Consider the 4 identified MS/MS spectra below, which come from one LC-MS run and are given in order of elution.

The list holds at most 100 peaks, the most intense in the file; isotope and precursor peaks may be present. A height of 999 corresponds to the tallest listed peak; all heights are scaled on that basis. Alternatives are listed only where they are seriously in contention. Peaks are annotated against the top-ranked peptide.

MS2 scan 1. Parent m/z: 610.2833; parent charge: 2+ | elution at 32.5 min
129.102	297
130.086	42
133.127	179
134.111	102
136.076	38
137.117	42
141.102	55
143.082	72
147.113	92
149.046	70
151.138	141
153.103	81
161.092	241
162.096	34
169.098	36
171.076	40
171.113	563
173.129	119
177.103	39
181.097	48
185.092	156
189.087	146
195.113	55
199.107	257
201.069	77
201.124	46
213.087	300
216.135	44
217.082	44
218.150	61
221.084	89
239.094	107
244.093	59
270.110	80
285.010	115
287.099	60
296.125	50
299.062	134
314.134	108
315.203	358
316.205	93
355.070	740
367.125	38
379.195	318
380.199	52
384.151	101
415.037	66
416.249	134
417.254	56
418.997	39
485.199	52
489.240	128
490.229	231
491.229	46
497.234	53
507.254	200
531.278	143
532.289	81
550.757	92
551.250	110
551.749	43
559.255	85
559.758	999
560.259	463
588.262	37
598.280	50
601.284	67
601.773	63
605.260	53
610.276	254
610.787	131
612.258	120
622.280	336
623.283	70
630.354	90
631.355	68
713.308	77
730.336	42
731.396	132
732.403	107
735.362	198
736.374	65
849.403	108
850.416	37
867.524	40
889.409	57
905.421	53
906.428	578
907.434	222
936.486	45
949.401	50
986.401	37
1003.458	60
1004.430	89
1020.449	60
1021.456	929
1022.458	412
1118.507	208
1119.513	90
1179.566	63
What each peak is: 151.138 is y1, 379.195 is y2, 507.254 is y3, 622.280 is y4, 735.362 is y5, 849.403 is y6, 906.428 is y7, 1021.456 is y8, 1118.507 is y9, 559.758 is y9++, 199.107 is b2, 314.134 is b3, 485.199 is b5, 598.280 is b6, 713.308 is b7, 133.127 is y1-H2O, 134.111 is y1-NH3, 489.240 is y3-H2O, 490.229 is y3-NH3, 889.409 is y7-NH3, 1004.430 is y8-NH3, 550.757 is y9-H2O++, 181.097 is b2-H2O, 296.125 is b3-H2O, 171.113 is a2, 601.773 is p-NH3++, 185.092 is PD-CO internal, 213.087 is PD internal, 244.093 is DQ internal, 270.110 is PDG internal, 287.099 is DGN internal, 384.151 is PDGN internal, 497.234 is PDGNL internal, 612.258 is PDGNLD internal, 380.199 is y2 M+1, 491.229 is y3-NH3 M+1, 560.259 is y9++ M+1, 623.283 is y4 M+1, 907.434 is y7 M+1, 1022.458 is y8 M+1, 1119.513 is y9 M+1
First choice: TPDGNLDQC[+125.0477]K[+4.0251]
Est. probability: 90%
Alternative assignments: nothing close

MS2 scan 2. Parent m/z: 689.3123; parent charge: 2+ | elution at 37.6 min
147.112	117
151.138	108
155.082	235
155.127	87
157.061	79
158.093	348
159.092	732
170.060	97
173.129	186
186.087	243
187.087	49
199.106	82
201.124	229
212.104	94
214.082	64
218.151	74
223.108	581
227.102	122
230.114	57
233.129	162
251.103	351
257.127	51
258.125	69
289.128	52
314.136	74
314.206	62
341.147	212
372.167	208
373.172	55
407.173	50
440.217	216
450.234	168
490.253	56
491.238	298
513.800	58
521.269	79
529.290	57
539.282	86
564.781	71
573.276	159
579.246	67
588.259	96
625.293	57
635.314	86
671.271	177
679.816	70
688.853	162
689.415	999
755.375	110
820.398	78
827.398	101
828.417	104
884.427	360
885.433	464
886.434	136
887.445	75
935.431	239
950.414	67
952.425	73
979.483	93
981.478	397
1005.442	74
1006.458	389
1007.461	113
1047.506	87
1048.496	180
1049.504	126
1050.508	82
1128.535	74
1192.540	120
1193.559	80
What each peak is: 151.138 is y1, 450.234 is y3, 521.269 is y4, 635.314 is y5, 820.398 is y7, 935.431 is y8, 1006.458 is y9, 1192.540 is y10, 186.087 is b2, 372.167 is b3, 588.259 is y10-NH3++, 158.093 is a2, 257.127 is ANA internal, 159.092 is imm(W), 373.172 is b3 M+1, 1007.461 is y9 M+1
First choice: NAWADNANAC[+125.0477]AK[+4.0251]
Est. probability: 90%
Alternative assignments: nothing close

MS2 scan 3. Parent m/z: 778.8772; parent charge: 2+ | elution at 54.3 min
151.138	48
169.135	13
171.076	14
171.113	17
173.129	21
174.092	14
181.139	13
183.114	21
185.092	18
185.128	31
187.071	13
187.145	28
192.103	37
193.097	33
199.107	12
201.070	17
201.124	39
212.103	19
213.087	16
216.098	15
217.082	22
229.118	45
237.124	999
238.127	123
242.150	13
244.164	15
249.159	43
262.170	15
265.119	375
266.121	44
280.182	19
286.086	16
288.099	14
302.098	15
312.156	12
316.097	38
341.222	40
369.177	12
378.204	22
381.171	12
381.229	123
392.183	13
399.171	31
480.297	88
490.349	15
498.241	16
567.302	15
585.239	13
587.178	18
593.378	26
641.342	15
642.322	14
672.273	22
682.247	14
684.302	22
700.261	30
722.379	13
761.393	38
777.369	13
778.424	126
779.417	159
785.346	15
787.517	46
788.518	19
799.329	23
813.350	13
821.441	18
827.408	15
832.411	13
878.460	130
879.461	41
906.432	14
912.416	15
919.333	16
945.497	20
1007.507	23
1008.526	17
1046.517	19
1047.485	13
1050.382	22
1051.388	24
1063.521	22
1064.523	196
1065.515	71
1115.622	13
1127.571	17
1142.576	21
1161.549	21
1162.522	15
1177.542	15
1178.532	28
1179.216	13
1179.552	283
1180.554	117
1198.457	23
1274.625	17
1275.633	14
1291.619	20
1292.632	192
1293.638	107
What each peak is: 151.138 is y1, 280.182 is y2, 381.229 is y3, 480.297 is y4, 593.378 is y5, 821.441 is y6, 878.460 is y7, 1007.507 is y8, 1064.523 is y9, 1179.552 is y10, 1292.632 is y11, 265.119 is b2, 378.204 is b3, 262.170 is y2-H2O, 1046.517 is y9-H2O, 1161.549 is y10-H2O, 1162.522 is y10-NH3, 1274.625 is y11-H2O, 237.124 is a2, 173.129 is VT-CO internal, 183.114 is VT-H2O internal, 187.071 is GE internal, 201.124 is VT internal, 229.118 is LD internal, 286.086 is GC[+125.0477] internal, 302.098 is DGE internal, 392.183 is YLD internal, 399.171 is GC[+125.0477]I internal, 498.241 is GC[+125.0477]IV internal, 238.127 is a2 M+1, 266.121 is b2 M+1, 879.461 is y7 M+1, 1180.554 is y10 M+1, 1275.633 is y11-H2O M+1, 1293.638 is y11 M+1
First choice: TYLDGEGC[+125.0477]IVTEK[+4.0251]
Est. probability: 90%
Alternative assignments: nothing close

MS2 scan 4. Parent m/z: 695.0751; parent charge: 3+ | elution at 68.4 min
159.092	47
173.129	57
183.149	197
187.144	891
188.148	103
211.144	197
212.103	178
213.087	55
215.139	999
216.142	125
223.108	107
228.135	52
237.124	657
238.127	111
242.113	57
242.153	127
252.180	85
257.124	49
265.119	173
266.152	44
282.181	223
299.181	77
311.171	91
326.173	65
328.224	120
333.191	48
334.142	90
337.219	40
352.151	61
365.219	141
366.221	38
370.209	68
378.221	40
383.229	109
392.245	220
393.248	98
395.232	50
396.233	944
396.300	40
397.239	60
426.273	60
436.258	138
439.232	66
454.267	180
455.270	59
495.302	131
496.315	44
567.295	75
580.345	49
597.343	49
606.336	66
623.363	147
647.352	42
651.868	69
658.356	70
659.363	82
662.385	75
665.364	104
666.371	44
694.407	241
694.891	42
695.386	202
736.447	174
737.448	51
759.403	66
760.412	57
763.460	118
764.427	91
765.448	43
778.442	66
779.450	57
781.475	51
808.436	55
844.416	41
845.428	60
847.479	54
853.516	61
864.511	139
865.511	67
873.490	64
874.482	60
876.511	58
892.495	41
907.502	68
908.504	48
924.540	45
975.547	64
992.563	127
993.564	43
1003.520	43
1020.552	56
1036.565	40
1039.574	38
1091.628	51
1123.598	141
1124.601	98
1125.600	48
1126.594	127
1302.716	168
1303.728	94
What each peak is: 299.181 is y3, 396.233 is y4, 495.302 is y5, 623.363 is y6, 736.447 is y7, 864.511 is y8, 1302.716 is y12, 651.868 is y12++, 215.139 is b2, 328.224 is b3, 781.475 is b8, 378.221 is y4-H2O, 606.336 is y6-NH3, 847.479 is y8-NH3, 764.427 is y15-H2O++, 975.547 is b10-NH3, 187.144 is a2, 183.149 is IP-CO internal, 211.144 is IP internal, 212.103 is PN internal, 228.135 is VQ internal, 242.113 is PGS internal, 257.124 is QQ internal, 282.181 is PLA internal, 311.171 is PNV internal, 370.209 is QQI internal, 383.229 is PLAT internal, 439.232 is PNVQ internal, 454.267 is PLATA internal, 188.148 is a2 M+1, 216.142 is b2 M+1, 397.239 is y4 M+1, 455.270 is PLATA internal M+1, 737.448 is y7 M+1, 865.511 is y8 M+1, 1303.728 is y12 M+1
First choice: TIIPLATAPNVQQIQVPGSK[Label:13C(6)15N(2)]
Est. probability: 99%
Alternative assignments: nothing close

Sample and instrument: Origin (species): Homo sapiens. Conditions of this sample: strain: HAP1; material: cells; dose: 5 µM; time: 4 hours; extract: diGly (ubiquitin remnant) peptide enrichment. The digest was prepared with trypsin. Instrument = Q Exactive Plus; fragmentation = HCD.